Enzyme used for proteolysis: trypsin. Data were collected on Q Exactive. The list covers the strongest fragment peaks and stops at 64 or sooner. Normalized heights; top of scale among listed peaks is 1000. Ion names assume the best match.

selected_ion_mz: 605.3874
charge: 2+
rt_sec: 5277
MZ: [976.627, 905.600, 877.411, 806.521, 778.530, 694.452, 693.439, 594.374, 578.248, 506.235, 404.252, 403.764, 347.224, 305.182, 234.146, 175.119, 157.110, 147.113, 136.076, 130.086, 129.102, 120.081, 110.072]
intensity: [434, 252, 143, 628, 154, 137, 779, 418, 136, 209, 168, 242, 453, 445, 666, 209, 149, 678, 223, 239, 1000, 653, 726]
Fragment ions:
129.102  y1-H2O
130.086  y1-NH3
147.113  y1
234.146  y2
305.182  y3
347.224  b6++
403.764  b7++
404.252  y4
594.374  b5
693.439  b6
778.530  a7
806.521  b7
905.600  b8
976.627  b9
Peptide: RLPLNVIVASK
Match confidence: 99%
Modified residues: none; Formula: C55H100N16O14; Share of listed intensity explained: 72%; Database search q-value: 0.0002; Observed mass: 1208.760 Da